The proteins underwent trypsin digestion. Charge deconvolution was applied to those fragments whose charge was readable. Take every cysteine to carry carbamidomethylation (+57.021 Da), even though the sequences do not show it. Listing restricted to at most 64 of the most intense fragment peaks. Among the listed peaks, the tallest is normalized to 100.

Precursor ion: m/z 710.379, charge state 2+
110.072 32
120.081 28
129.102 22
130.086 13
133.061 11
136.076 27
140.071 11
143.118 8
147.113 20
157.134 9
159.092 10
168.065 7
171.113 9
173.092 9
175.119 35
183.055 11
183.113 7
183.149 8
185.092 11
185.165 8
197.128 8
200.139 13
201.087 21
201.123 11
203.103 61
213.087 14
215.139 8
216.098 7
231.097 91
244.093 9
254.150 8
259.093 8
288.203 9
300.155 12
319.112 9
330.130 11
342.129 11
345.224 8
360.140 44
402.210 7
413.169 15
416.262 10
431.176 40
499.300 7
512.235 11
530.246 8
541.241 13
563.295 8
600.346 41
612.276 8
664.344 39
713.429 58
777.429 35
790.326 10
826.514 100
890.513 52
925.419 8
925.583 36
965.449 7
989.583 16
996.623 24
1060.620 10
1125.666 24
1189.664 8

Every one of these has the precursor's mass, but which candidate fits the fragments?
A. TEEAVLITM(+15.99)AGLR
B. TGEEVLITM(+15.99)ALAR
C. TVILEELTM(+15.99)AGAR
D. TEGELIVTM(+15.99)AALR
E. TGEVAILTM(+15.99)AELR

A; TEEAVLITM(+15.99)AGLR. Matched b and y ions per candidate: 15 for A, 1 for B, 2 for C, 7 for D and 2 for E.

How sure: 99%
Marked peaks:
175.119	y1
288.203	y2
345.224	y3
416.262	y4
563.295	y5
664.344	y6
777.429	y7
890.513	y8
989.583	y9
1060.620	y10
1189.664	y11
231.097	b2
360.140	b3
431.176	b4
530.246	b5
499.300	y5-64
600.346	y6-64
713.429	y7-64
826.514	y8-64
925.583	y9-64
996.623	y10-64
1125.666	y11-64
213.087	b2-18
342.129	b3-18
413.169	b4-18
512.235	b5-18
203.103	a2
143.118	internal AV-28
171.113	internal AV
173.092	internal EA-28
197.128	internal IT-18
201.087	internal EA
215.139	internal IT
259.093	internal EE
300.155	internal EAV
330.130	internal EEA